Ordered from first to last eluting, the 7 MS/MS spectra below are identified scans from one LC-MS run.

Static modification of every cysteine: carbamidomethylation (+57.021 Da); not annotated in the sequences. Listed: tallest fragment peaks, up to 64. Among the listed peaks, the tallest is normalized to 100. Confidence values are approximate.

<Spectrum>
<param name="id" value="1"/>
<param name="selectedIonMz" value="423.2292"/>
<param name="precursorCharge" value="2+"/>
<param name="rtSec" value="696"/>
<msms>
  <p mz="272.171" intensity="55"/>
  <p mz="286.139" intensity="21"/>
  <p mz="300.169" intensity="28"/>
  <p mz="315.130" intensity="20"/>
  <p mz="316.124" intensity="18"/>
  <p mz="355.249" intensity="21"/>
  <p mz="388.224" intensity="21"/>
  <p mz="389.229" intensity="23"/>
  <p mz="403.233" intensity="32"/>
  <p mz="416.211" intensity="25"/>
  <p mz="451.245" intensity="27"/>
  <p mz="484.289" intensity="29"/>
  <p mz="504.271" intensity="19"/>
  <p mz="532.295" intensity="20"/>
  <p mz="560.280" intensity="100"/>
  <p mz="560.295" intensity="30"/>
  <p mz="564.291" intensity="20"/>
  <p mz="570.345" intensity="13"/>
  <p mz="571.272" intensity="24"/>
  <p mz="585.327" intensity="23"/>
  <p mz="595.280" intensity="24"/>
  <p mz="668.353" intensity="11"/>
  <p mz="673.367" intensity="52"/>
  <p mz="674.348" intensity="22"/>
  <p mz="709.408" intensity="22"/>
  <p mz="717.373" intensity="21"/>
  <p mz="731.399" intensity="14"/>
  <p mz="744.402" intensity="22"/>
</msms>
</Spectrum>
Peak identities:
388.224 → y4
560.280 → y6 +GD
673.367 → y7 +I
744.402 → y8 +A
300.169 → y3-NH3
286.139 → internal IGD
315.130 → internal GDAA
Leading candidate: TAIGDAAAR
Match confidence: firm, 99%
Other contenders: n/a
Precursor error: +4.2 ppm
Bonds covered: 4 of 8
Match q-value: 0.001
Source protein: Hydrogenobyrinate a,c-diamide synthase (cobB, Q57CK2)
Order not fixed by the main ion series: G4-D5, A6-R9

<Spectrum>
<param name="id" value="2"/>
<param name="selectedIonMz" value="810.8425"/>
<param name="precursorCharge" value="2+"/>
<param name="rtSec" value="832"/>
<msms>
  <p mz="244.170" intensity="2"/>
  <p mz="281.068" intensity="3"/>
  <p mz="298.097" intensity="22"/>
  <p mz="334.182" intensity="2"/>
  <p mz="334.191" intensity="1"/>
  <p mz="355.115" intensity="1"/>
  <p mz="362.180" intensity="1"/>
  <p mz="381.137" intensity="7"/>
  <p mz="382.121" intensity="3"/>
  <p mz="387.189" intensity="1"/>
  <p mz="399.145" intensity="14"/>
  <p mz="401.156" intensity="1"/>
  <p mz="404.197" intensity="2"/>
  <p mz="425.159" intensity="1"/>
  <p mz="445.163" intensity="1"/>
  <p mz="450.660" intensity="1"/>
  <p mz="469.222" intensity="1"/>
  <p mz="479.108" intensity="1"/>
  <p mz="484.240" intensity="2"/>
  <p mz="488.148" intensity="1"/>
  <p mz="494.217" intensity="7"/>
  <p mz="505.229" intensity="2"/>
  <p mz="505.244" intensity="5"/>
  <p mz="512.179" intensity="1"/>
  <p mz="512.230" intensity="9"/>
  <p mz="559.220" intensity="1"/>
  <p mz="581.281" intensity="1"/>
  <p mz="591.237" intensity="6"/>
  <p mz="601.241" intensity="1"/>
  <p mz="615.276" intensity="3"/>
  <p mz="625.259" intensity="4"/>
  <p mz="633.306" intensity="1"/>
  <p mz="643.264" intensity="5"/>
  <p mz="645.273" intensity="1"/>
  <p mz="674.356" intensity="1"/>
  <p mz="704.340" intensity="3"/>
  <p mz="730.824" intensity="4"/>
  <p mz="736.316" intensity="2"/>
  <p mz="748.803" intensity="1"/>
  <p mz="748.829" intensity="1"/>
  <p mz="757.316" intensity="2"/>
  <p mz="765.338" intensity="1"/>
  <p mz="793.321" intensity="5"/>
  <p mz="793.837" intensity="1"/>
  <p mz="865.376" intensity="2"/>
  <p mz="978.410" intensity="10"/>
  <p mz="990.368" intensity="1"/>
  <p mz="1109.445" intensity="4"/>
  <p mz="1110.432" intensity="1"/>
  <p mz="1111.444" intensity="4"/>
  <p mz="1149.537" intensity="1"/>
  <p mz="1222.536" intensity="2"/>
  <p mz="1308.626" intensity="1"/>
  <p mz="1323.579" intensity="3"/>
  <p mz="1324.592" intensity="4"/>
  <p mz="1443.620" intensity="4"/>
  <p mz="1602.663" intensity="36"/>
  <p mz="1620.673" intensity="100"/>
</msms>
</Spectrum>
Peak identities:
244.170 → y2 +PK
404.197 → y3 +C
505.244 → y4 +T
633.306 → y5 +Q
704.340 → y6 +A
978.410 → y8 +NC
1109.445 → y9 +M
1222.536 → y10 +I
1323.579 → y11 +T
730.824 → y12²⁺ +H
298.097 → b2 +CH
399.145 → b3 +T
512.230 → b4 +I
643.264 → b5 +M
757.316 → b6 +N
1443.620 → y12-NH3
381.137 → b3-H2O
494.217 → b4-H2O
625.259 → b5-H2O
450.660 → b7-NH3²⁺
615.276 → a5
1620.673 → parent
1324.592 → y11 isotope
Leading candidate: CHTIMNCAQTCPK
Match confidence: firm, 99%
Other contenders: n/a
Precursor error: +1.7 ppm
Bonds covered: 11 of 12
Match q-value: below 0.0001
Source protein: Succinate dehydrogenase iron-sulfur subunit (sdhB, Q57AZ5)
Order not fixed by the main ion series: P12-K13

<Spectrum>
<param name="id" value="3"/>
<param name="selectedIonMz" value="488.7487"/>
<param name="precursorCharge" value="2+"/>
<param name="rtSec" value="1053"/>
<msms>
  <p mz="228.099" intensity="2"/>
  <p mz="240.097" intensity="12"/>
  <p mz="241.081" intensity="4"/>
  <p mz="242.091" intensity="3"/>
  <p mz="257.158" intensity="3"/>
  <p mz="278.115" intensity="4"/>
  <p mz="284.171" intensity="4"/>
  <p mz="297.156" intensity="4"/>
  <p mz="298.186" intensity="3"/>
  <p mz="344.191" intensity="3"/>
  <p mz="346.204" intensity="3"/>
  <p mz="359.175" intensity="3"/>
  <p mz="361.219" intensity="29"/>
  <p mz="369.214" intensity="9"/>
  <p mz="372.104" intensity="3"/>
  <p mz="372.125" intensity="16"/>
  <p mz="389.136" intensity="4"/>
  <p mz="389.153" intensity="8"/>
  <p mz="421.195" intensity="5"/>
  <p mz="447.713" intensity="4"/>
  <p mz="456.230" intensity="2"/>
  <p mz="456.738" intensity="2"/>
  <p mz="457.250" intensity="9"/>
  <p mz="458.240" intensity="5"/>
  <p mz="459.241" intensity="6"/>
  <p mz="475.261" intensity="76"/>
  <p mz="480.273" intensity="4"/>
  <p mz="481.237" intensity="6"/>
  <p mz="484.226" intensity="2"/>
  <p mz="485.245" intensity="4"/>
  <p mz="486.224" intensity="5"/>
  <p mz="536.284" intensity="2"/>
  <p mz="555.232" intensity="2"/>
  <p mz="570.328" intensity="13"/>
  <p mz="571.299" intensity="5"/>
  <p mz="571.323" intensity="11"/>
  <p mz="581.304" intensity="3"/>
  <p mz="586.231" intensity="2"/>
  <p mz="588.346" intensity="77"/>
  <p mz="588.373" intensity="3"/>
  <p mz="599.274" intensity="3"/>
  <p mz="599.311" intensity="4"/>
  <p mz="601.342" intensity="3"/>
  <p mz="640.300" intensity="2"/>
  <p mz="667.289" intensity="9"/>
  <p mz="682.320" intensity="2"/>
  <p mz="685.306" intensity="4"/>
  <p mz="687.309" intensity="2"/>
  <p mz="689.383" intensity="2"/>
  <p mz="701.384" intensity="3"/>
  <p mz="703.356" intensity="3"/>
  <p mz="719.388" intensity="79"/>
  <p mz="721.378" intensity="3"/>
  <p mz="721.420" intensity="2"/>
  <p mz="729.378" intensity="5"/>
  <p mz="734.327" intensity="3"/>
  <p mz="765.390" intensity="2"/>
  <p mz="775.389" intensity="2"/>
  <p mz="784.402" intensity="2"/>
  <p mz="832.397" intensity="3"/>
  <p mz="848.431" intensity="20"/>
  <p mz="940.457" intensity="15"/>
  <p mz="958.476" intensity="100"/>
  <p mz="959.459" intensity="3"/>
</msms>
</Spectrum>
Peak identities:
361.219 → y3 +SVR
475.261 → y4 +N
588.346 → y5 +L
719.388 → y6 +M
848.431 → y7 +E
389.153 → b3 +QEM
257.158 → y2-NH3
344.191 → y3-NH3
457.250 → y4-H2O
458.240 → y4-NH3
571.323 → y5-NH3
240.097 → b2-H2O
241.081 → b2-NH3
372.125 → b3-NH3
484.226 → b4-H2O
359.175 → internal MLN
Leading candidate: QEMLNSVR
Match confidence: firm, 99%
Other contenders: n/a
Precursor error: +2.1 ppm
Bonds covered: 5 of 7
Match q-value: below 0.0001
Source protein: Sec translocon accessory complex subunit YajC (yajC, P0C120)
Order not fixed by the main ion series: S6-R8

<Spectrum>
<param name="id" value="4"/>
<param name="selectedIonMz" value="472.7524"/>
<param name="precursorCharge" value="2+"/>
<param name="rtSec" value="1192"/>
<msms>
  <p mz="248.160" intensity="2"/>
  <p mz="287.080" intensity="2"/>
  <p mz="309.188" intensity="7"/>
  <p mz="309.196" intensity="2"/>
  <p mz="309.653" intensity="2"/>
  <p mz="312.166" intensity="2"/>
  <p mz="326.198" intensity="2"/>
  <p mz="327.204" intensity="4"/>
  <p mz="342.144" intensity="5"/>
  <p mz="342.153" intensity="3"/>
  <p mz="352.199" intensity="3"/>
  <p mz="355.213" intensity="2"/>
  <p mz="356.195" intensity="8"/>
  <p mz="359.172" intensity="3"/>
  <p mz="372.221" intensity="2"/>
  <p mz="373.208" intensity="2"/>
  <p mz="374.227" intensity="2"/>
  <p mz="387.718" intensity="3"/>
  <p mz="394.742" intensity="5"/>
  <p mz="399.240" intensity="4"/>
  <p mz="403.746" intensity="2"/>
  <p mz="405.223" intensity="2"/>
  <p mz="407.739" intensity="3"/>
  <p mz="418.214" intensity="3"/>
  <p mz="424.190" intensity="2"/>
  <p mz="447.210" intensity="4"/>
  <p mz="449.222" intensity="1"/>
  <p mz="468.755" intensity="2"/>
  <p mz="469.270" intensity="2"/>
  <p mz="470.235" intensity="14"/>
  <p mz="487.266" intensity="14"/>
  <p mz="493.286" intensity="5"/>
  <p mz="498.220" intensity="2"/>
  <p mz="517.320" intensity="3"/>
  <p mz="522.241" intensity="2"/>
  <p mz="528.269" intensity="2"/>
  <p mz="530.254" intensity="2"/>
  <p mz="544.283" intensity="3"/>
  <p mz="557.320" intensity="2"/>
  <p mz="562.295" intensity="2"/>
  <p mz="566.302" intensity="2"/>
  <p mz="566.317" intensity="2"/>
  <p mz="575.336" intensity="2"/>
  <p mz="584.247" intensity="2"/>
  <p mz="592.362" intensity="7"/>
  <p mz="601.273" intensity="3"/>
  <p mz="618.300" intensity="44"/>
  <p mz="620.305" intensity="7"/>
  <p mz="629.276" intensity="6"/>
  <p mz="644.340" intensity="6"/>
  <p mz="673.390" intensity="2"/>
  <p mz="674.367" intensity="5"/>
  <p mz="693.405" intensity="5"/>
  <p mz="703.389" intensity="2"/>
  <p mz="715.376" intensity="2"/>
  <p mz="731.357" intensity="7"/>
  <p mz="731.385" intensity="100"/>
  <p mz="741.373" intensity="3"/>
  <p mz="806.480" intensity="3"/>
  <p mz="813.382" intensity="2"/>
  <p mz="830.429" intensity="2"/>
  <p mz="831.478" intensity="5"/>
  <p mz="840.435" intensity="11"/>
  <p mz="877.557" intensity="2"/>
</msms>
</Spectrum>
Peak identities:
487.266 → y4
618.300 → y5 +M
309.653 → y5²⁺
731.385 → y6 +L
327.204 → b3 +NVL
355.213 → y3-H2O
356.195 → y3-NH3
470.235 → y4-NH3
601.273 → y5-NH3
309.196 → b3-H2O
359.172 → internal LMN
Leading candidate: NVLMNPTR
Match confidence: good, 90%
Other contenders: n/a
Precursor error: -0.7 ppm
Bonds covered: 3 of 7
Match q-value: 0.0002
Source protein: 3-phosphoshikimate 1-carboxyvinyltransferase (aroA, P0C100)
Order not fixed by the main ion series: N1-V2, N5-R8

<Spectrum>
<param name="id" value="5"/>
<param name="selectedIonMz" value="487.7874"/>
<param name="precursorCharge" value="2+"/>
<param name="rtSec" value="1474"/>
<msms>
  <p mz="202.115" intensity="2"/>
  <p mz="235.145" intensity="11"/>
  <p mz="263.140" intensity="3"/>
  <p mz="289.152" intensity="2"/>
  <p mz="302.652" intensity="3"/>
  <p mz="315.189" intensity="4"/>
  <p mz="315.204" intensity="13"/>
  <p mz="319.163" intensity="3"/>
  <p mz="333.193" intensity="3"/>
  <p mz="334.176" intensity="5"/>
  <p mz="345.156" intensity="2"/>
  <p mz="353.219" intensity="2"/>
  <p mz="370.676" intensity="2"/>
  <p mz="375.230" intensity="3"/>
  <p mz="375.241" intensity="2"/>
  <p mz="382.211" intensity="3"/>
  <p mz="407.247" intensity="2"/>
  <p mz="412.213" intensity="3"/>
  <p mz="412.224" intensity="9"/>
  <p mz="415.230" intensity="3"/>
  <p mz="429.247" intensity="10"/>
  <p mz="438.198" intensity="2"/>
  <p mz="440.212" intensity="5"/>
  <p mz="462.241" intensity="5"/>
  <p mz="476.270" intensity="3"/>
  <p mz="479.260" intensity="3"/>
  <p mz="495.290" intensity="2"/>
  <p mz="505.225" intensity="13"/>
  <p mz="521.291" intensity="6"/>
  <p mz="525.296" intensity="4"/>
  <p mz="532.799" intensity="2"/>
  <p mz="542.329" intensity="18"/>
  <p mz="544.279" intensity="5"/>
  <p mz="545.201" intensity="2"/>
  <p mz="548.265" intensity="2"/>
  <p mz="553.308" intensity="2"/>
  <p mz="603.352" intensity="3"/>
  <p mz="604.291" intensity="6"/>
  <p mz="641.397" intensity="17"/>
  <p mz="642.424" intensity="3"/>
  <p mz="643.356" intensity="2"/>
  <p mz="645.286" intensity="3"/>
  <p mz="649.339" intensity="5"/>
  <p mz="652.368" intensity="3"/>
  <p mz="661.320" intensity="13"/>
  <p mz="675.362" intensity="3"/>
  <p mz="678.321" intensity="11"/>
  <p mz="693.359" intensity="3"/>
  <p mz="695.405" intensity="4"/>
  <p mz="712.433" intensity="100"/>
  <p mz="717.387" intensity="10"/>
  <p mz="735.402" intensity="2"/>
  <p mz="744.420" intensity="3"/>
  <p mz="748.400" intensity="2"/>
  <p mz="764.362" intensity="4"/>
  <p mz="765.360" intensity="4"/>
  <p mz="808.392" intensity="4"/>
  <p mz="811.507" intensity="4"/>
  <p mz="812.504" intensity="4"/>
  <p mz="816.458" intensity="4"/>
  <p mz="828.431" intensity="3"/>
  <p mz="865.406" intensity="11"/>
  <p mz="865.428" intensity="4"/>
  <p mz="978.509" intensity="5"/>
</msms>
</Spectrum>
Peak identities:
315.204 → y3 +PAK
429.247 → y4 +N
542.329 → y5 +L
641.397 → y6 +V
712.433 → y7 +A
811.507 → y8 +V
263.140 → b2 +YV
334.176 → b3 +A
412.224 → y4-NH3
525.296 → y5-NH3
695.405 → y7-NH3
415.230 → b4-H2O
643.356 → b6-NH3
235.145 → a2
Leading candidate: YVAVLNPAK
Match confidence: firm, 99%
Other contenders: n/a
Precursor error: +0.6 ppm
Bonds covered: 6 of 8
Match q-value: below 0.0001
Source protein: Transcriptional regulator, AsnC family (BruAb2_0459, Q578Q2)
Order not fixed by the main ion series: P7-K9

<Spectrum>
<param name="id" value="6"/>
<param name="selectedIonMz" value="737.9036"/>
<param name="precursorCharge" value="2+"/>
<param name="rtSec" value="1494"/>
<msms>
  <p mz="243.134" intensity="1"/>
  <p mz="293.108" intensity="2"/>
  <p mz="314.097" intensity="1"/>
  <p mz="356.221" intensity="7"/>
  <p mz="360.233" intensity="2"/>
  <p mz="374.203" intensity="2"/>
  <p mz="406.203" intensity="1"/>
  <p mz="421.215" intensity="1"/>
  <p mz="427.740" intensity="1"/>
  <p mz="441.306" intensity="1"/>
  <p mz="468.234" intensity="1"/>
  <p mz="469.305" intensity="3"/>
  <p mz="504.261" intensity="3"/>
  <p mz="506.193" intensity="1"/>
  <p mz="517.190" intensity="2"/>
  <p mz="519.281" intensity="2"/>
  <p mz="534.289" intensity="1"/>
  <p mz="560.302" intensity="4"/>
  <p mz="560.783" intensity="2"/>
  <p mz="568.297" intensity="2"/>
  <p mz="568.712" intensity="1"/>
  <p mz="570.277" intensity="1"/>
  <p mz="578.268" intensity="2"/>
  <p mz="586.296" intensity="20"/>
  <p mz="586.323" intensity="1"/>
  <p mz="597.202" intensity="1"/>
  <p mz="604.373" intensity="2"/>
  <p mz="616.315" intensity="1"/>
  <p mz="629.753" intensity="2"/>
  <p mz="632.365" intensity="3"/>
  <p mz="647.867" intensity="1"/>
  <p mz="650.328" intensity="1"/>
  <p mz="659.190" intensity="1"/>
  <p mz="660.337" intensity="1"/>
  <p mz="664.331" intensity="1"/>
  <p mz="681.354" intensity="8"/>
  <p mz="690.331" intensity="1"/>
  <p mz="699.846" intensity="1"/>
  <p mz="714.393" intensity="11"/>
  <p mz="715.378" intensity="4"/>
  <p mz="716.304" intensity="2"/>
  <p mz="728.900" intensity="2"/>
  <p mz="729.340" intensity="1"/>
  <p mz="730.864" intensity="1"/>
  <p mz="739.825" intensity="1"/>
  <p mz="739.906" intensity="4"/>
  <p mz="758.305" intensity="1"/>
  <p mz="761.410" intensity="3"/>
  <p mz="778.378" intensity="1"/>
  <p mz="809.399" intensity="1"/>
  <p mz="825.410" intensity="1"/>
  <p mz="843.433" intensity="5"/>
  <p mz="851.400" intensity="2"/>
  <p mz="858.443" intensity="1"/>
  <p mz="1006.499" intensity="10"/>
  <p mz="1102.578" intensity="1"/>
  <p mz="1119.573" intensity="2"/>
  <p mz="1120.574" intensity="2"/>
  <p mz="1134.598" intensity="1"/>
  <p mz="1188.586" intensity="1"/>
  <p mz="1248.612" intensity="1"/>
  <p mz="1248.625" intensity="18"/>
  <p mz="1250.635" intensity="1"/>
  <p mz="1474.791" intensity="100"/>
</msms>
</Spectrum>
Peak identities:
586.296 → y5
714.393 → y6 +K
843.433 → y7 +E
1006.499 → y8 +Y
1119.573 → y9 +L
560.302 → y9²⁺
1248.625 → y10 +E
681.354 → y11²⁺ +I
356.221 → b3 +IIE
469.305 → b4 +L
632.365 → b5 +Y
761.410 → b6 +E
441.306 → a4
604.373 → a5
728.900 → parent-H2O²⁺
1474.791 → parent
519.281 → internal IELY
1120.574 → y9 isotope
Leading candidate: IIELYEKPDQAR
Match confidence: firm, 99%
Other contenders: n/a
Precursor error: +6.7 ppm
Bonds covered: 7 of 11
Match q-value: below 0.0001
Source protein: Na/Pi-cotransporter family protein (BruAb1_1476, Q57C30)
Order not fixed by the main ion series: P8-R12

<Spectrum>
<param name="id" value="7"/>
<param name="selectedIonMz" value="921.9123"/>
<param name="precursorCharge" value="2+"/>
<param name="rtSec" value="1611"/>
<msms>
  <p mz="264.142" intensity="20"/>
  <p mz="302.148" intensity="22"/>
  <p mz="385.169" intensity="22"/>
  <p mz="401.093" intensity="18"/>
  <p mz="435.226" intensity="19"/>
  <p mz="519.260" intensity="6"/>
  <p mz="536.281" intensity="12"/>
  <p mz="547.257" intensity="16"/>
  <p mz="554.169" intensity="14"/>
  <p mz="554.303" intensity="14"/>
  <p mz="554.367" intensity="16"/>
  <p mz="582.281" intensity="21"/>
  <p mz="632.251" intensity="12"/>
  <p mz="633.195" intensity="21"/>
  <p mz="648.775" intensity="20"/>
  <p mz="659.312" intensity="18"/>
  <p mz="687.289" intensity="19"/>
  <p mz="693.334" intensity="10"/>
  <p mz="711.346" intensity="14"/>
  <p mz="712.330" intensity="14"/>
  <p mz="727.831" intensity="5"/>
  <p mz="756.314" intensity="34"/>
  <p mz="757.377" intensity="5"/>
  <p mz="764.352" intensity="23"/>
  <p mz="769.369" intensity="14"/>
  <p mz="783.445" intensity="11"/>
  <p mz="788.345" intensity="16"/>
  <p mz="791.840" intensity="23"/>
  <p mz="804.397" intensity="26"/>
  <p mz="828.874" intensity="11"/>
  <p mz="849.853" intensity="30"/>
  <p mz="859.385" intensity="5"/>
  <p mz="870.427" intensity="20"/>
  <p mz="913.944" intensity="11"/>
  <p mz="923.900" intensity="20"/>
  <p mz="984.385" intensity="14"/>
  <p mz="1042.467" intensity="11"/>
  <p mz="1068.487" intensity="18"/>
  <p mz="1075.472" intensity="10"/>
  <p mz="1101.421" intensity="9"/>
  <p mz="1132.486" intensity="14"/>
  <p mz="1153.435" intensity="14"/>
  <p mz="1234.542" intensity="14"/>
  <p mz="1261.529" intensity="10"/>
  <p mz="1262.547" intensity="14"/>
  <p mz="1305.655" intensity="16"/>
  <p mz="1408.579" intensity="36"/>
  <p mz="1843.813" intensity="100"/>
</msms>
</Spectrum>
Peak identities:
659.312 → y5
788.345 → y6 +E
859.385 → y7 +A
1075.472 → y9 +SE
1132.486 → y10 +G
1261.529 → y11 +E
1408.579 → y12 +F
435.226 → b4
582.281 → b5 +F
711.346 → b6 +E
1068.487 → y10-CH4SO
693.334 → b6-H2O
554.303 → a5
Leading candidate: YVATFEGSEAEM[+15.9949]TYTK
Match confidence: good, 90%
Other contenders: n/a
Precursor error: +3.9 ppm
Bonds covered: 7 of 15
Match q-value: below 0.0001
Source protein: N-acetyltransferase domain-containing protein (BruAb1_1581, Q57BS8)
Order not fixed by the main ion series: Y1-T4, S8-E9, M12-K16

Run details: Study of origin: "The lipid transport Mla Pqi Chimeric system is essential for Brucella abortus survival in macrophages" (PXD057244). The sample material stems from Brucella abortus. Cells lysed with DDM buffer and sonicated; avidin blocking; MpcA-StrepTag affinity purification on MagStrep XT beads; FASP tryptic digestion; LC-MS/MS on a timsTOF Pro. Experimental condition: material: cell lysate; extract: Strep-tag affinity pull-down of MpcA (MagStrep XT beads). Protein cleavage by trypsin. Acquisition was done on timsTOF Pro.